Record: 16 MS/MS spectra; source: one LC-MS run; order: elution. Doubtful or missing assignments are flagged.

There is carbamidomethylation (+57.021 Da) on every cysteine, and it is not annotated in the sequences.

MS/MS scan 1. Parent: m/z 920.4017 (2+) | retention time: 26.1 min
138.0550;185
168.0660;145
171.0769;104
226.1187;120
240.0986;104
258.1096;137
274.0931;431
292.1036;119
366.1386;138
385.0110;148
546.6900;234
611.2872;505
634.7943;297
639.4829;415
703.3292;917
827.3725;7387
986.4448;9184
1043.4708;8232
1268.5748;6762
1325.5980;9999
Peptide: GEP(+15.99)GSAGPQGP(+15.99)P(+15.99)GPSGEEGK
How sure: 0.35
Next best: other (confidence 0.65)
Peak identities: y14+ 1325.5980, y10+ 986.4448, y11+ 1043.4708, y18++ 827.3725, y13+ 1268.5748, y7+ 703.3292, y13++ 634.7943, int P(+15.99)GS 258.1096, int PQ 226.1187, int P(+15.99)G 171.0769, int P(+15.99)GS-H2O 240.0986

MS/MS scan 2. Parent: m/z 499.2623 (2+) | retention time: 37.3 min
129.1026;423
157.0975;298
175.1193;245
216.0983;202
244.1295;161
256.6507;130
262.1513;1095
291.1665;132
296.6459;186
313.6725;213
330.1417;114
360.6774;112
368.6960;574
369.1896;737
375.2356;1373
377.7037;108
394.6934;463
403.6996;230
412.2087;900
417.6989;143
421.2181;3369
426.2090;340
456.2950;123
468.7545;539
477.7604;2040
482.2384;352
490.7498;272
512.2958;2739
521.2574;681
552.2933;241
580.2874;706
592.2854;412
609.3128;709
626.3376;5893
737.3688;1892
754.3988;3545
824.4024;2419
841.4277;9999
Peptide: (+43.01)-LSQNHISR
How sure: 0.85
Next best: other (confidence 0.15)
Calculated mass: 996.5101 Da
Share of listed intensity explained: 84%
Protein: Prolargin (PRELP, P51888)
Protein's organism: Homo sapiens
Peak identities: y7+ 841.4277, y5+ 626.3376, y6+ 754.3988, y7++ 421.2181, y4+ 512.2958, y7-NH3+ 824.4024, y6-NH3+ 737.3688, y3+ 375.2356, y2+ 262.1513, b7++ 412.2087, y6-NH3++ 369.1896, y5-NH3+ 609.3128, a1+ 129.1026, b1+ 157.0975, p-NH3++ 490.7498, y1+ 175.1193, y5++ 313.6725, int SQ 216.0983, b2+ 244.1295, y4++ 256.6507, int SQN 330.1417, y6++ 377.7037

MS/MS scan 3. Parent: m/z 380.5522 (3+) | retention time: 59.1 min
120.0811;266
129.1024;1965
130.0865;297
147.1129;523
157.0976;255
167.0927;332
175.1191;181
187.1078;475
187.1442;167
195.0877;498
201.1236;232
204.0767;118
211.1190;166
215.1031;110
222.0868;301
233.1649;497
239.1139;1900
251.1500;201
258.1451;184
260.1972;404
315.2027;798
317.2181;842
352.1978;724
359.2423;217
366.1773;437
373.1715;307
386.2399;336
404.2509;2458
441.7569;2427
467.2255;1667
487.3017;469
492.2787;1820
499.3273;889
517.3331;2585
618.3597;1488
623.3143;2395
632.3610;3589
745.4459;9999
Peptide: GVTHLN(+0.98)ISGLK
How sure: 0.99
Calculated mass: 1138.6346 Da
Share of listed intensity explained: 86%
Protein: Prolow-density lipoprotein receptor-related protein 1 (LRP1, Q07954)
Protein's organism: Homo sapiens
Peak identities: y7+ 745.4459, y6+ 632.3610, y5+ 517.3331, y4+ 404.2509, y8++ 441.7569, b6+ 623.3143, a2+ 129.1024, int TH 239.1139, y9++ 492.2787, int THLN(+0.98) 467.2255, y5-H2O+ 499.3273, y3+ 317.2181, int THL 352.1978, y1+ 147.1129, int HLN(+0.98) 366.1773, y2+ 260.1972, y4-H2O+ 386.2399, int N(+0.98)ISG 373.1715, y1-NH3+ 130.0865, b2+ 157.0976, int VT 201.1236, int HL 251.1500, b3+ 258.1451, int TH-CO 211.1190

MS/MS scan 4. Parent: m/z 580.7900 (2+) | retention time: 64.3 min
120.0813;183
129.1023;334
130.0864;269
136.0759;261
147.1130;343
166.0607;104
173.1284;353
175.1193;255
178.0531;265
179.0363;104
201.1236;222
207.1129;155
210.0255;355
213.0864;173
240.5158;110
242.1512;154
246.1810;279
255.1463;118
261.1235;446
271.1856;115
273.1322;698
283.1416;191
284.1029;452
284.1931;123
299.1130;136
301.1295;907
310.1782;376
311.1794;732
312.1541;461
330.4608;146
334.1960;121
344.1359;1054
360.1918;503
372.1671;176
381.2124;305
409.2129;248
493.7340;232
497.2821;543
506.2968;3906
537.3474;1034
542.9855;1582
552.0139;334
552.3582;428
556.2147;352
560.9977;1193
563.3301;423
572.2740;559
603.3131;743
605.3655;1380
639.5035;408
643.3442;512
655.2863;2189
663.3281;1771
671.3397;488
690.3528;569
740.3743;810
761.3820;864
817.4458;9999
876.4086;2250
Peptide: (+43.01)-YHPDVPYVK
How sure: 0.90
Calculated mass: 1159.5662 Da
Share of listed intensity explained: 53%
Protein: Band 3 anion transport protein (SLC4A1, P02730)
Protein's organism: Homo sapiens
Peak identities: y7+ 817.4458, y4+ 506.2968, b5+ 655.2863, y5+ 605.3655, b2+ 344.1359, p-NH3++ 572.2740, int VPY 360.1918, int PDVPYV 671.3397, int PDV 312.1541, int PY 261.1235, b4+ 556.2147, y1+ 147.1130, y1-H2O+ 129.1023, y2+ 246.1810, y1-NH3+ 130.0864, immonium Y 136.0759, int PD 213.0864

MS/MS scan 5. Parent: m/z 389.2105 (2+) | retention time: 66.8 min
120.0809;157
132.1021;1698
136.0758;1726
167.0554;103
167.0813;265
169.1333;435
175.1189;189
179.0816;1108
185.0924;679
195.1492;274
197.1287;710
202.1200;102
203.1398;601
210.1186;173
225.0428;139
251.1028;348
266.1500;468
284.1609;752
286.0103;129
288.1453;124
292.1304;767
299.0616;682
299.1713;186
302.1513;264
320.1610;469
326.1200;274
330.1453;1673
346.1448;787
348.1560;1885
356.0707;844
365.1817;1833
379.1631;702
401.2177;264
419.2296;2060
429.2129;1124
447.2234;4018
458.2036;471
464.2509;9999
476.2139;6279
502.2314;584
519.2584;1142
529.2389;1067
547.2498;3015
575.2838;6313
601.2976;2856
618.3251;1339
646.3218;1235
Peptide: VPSYQAL
How sure: 0.90
Calculated mass: 776.4069 Da
Share of listed intensity explained: 58%
Protein: Collagen alpha-1(VI) chain (COL6A1, P12109)
Protein's organism: Homo sapiens
Specificity: one end was not made by the enzyme
Peak identities: b5+ 575.2838, int PSYQ 476.2139, b4+ 447.2234, int PSYQA 547.2498, a4+ 419.2296, int PSY 348.1560, immonium Y 136.0758, y1+ 132.1021, int PSY-H2O 330.1453, a6+ 618.3251, b6+ 646.3218, b4-H2O+ 429.2129, b3+ 284.1609, b2+ 197.1287, int SYQ 379.1631, y2+ 203.1398, b3-H2O+ 266.1500, a2+ 169.1333

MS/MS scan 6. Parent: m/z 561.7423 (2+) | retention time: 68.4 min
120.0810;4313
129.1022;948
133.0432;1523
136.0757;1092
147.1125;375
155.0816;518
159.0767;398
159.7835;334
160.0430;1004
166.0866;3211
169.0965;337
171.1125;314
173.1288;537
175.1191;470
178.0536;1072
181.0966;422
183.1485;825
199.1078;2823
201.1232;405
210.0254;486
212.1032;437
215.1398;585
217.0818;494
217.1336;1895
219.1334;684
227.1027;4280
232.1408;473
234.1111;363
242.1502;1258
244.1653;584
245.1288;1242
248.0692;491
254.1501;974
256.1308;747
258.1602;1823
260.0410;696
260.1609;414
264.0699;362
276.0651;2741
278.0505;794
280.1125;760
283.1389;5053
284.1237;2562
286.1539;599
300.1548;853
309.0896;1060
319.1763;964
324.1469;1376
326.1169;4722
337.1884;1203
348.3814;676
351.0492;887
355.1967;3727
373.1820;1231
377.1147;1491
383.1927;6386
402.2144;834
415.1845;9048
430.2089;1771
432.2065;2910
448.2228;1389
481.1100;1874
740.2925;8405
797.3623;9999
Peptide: VGPEPTTDCF
How sure: 0.45
Next best: other (confidence 0.55)
Peak identities: b8+ 797.3623, int PTTD 415.1845, y6+ 740.2925, b4+ 383.1927, y2+ 326.1169, immonium F 120.0810, a4+ 355.1967, y1+ 166.0866, int GPE 284.1237, immonium C(cam) 133.0432, int TDC 377.1147, b3+ 254.1501, a2+ 129.1022, int PTT 300.1548

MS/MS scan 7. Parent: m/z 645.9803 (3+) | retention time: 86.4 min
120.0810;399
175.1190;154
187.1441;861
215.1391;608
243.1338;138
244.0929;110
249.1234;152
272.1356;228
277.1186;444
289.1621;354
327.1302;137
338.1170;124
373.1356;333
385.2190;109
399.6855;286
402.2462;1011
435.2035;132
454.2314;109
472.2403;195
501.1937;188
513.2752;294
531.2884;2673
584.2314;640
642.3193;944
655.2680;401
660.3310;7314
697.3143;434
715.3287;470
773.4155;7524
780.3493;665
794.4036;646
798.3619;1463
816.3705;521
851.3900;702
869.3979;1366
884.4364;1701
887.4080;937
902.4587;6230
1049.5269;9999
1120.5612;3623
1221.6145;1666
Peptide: TLAGEN(+0.98)QTAFEIEELNR
How sure: 0.65
Next best: TLAGENQ(+0.98)TAFEIEELNR (confidence 0.35)
Same sequence; the site is what is uncertain.
Protein: Laminin subunit gamma-1 (LAMC1, P11047)
Protein's organism: Homo sapiens
Peak identities, taking the likeliest candidate: y8+ 1049.5269, y6+ 773.4155, y5+ 660.3310, y7+ 902.4587, y9+ 1120.5612, y4+ 531.2884, y10+ 1221.6145, b8-H2O+ 798.3619, b9-H2O+ 869.3979, y3+ 402.2462, y5-H2O+ 642.3193, b9+ 887.4080, a2+ 187.1441, b2+ 215.1391, b8+ 816.3705, b7+ 715.3287, int FE 277.1186, b7-H2O+ 697.3143, immonium F 120.0810, y2+ 289.1621, int EN(+0.98)Q 373.1356, y4-H2O+ 513.2752, y2-NH3+ 272.1356, b5+ 472.2403, y1+ 175.1190, int FE-CO 249.1234, int EI 243.1338, int N(+0.98)Q 244.0929, b5-H2O+ 454.2314, y3-NH3+ 385.2190

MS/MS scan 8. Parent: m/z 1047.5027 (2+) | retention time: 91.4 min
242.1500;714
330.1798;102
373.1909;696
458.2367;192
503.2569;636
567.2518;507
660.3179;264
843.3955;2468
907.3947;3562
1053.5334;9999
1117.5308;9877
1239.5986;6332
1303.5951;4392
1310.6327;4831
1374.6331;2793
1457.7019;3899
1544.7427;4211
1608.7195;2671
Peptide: IQMLSFAGEPLPQN(+0.98)SSM(+15.99)AR
How sure: 0.55
Next best: IQMLSFAGEPLPQ(+0.98)NSSM(+15.99)AR (confidence 0.30); other (confidence 0.15)
Same sequence; the site is what is uncertain.
Protein: Amine oxidase [copper-containing] 3 (AOC3, Q16853)
Protein's organism: Homo sapiens
Peak identities, taking the likeliest candidate: y10-CH4SO+ 1053.5334, y10+ 1117.5308, y12-CH4SO+ 1239.5986, y13-CH4SO+ 1310.6327, y12+ 1303.5951, y15-CH4SO+ 1544.7427, y14-CH4SO+ 1457.7019, y8+ 907.3947, y13+ 1374.6331, y15+ 1608.7195, y8-CH4SO+ 843.3955, b2+ 242.1500, b3+ 373.1909, y5-CH4SO+ 503.2569, y5+ 567.2518

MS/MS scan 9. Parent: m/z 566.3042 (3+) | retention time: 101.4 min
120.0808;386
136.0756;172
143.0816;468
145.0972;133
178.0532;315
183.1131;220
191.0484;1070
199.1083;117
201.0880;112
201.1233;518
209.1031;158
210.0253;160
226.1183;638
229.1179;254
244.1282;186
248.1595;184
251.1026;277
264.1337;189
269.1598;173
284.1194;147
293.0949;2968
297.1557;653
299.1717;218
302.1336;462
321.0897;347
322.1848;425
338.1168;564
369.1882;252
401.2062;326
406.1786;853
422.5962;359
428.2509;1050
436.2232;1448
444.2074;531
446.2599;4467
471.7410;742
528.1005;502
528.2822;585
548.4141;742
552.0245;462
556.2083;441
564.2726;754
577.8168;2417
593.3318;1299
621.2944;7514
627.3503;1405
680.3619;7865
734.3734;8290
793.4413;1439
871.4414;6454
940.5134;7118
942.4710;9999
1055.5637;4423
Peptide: (+43.01)-VTAEVVLAHLGGGSTSR
How sure: 0.80
Next best: other (confidence 0.20)
Peak identities: y10+ 942.4710, y8+ 734.3734, y7+ 621.2944, y9+ 871.4414, y11+ 1055.5637, y12++ 577.8168, y9++ 436.2232, y13++ 627.3503, y6+ 564.2726, y10++ 471.7410, b3-H2O+ 297.1557, b2-H2O+ 226.1183, y11++ 528.2822, b4+ 444.2074, int EV-CO 201.1233, b1+ 143.0816, int TAE 302.1336, int LAH 322.1848, int EV 229.1179, b2+ 244.1282, int AH 209.1031, int AE 201.0880

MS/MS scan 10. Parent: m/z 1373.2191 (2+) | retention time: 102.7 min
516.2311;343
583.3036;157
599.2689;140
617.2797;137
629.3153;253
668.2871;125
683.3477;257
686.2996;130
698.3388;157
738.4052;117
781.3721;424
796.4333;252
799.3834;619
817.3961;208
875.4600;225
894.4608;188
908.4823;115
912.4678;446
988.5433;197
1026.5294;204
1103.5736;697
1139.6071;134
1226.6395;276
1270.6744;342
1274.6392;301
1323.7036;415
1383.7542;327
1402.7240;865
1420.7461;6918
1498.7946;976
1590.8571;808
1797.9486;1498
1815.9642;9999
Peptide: IADTN(+0.98)ITSIPQGLPPSLTELHLDGNK
How sure: 0.80
Next best: other (confidence 0.20)
Peak identities: y17+ 1815.9642, y13+ 1420.7461, y17-H2O+ 1797.9486, y13-H2O+ 1402.7240, y15+ 1590.8571, b8-H2O+ 799.3834, b9-H2O+ 912.4678, y12+ 1323.7036, b5+ 516.2311, y11+ 1226.6395, y6+ 683.3477, b6+ 629.3153, y7+ 796.4333, b8+ 817.3961, y9+ 1026.5294, y10+ 1139.6071, y17++ 908.4823

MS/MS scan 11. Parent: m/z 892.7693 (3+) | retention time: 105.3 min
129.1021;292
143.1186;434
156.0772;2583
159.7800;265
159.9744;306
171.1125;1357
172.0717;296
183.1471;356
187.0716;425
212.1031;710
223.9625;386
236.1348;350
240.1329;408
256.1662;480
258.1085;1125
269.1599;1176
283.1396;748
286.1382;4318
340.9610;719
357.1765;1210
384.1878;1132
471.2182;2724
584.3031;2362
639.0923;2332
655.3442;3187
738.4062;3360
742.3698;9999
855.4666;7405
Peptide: VADALTNAVAHVDDM(+15.99)PNALSALSDLH
How sure: 0.70
Next best: VADALTNAVAHVDDMP(+15.99)NALSALSDLH (confidence 0.15)
Same sequence; the site is what is uncertain.
Protein: Hemoglobin subunit alpha (HBA1, P69905)
Protein's organism: Homo sapiens
Peak identities, taking the likeliest candidate: y7+ 742.3698, b9+ 855.4666, b3+ 286.1382, y6+ 655.3442, y4+ 471.2182, y1+ 156.0772, y5+ 584.3031, b2+ 171.1125, b4+ 357.1765, y2+ 269.1599, y3+ 384.1878, int ADA 258.1085, int PNA 283.1396, int PN 212.1031, a2+ 143.1186, int AD 187.0716

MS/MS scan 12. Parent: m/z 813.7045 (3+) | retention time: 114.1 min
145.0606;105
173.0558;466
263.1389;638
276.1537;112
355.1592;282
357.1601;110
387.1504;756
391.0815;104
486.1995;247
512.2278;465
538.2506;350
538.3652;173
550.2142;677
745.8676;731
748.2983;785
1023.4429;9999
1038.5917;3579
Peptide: (+43.01)-EVDYLETQNPALPCVEFDEK
How sure: 0.40
Next best: other (confidence 0.60)
Peak identities: y8+ 1023.4429, int PCVEFD 748.2983, b3+ 387.1504, b4+ 550.2142, b1+ 173.0558, y8++ 512.2278, y4+ 538.2506, int PCVE 486.1995, y2+ 276.1537, int PCV 357.1601, a1+ 145.0606

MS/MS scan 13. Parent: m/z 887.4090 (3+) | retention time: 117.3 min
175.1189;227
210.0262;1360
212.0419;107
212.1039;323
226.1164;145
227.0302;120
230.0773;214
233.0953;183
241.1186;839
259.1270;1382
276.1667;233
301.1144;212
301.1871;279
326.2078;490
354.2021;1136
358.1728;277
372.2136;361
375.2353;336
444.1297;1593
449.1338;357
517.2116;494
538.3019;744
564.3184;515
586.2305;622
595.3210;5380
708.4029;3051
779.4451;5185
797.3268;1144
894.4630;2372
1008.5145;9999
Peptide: ASAVDAM(+15.99)DFINDATDVNDALGYVTR
How sure: 0.90
Calculated mass: 2659.2072 Da
Share of listed intensity explained: 72%
Protein: Collagen alpha-1(VI) chain (COL6A1, P12109)
Protein's organism: Homo sapiens
Specificity: one end was not made by the enzyme
Peak identities: y9+ 1008.5145, y5+ 595.3210, y7+ 779.4451, y6+ 708.4029, y8+ 894.4630, y4+ 538.3019, int DAM(+15.99)D 449.1338, y3+ 375.2353, b3-H2O+ 212.1039, y2+ 276.1667, y1+ 175.1189, int ND 230.0773, int NDA 301.1144

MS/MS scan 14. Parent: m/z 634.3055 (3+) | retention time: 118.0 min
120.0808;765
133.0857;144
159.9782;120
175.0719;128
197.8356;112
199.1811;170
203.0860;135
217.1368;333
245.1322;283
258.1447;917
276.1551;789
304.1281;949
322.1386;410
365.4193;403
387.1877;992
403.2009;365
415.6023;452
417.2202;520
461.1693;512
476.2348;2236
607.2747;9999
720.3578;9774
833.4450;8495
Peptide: SSFLTDGASAMLIMAEEK
How sure: 0.90
Calculated mass: 1899.8958 Da
Share of listed intensity explained: 96%
Protein: Trifunctional enzyme subunit beta, mitochondrial (HADHB, P55084)
Protein's organism: Homo sapiens
Specificity: one end was not made by the enzyme
Peak identities: y5+ 607.2747, y6+ 720.3578, y7+ 833.4450, y4+ 476.2348, y3-H2O+ 387.1877, b3-H2O+ 304.1281, y2-H2O+ 258.1447, y2+ 276.1551, immonium F 120.0808, y7++ 417.2202, int MAEE 461.1693, b3+ 322.1386, int SAML 403.2009, int ML-CO 217.1368, int ML 245.1322, int AM 203.0860, b2+ 175.0719

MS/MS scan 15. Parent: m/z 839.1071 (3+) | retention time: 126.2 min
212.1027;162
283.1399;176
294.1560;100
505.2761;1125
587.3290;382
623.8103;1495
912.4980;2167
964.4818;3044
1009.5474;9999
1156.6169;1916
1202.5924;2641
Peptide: (+43.01)-LHLSGIDANPNALFPPVEFPAPR
How sure: 0.35
Next best: other (confidence 0.65)
Peak identities: y9+ 1009.5474, b9+ 964.4818, y8+ 912.4980, y10+ 1156.6169, b12++ 623.8103, y9++ 505.2761, y5+ 587.3290, int ANP 283.1399, int NP 212.1027, b2+ 294.1560

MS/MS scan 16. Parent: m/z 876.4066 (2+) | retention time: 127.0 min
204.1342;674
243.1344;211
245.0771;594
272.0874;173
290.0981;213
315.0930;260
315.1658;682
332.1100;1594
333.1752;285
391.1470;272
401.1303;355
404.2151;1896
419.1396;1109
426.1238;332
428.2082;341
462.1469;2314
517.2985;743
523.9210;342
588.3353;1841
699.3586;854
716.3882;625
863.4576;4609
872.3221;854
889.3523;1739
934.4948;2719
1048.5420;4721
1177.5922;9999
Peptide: unassigned

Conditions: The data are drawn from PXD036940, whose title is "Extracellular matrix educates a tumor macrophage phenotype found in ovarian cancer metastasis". The sample was obtained from Homo sapiens. Sample conditions: clinical group: ovarian cancer metastasis; extract: ECM enrichment, urea solubilization, trypsin digest. Protease for the digest: trypsin. Run on Q Exactive.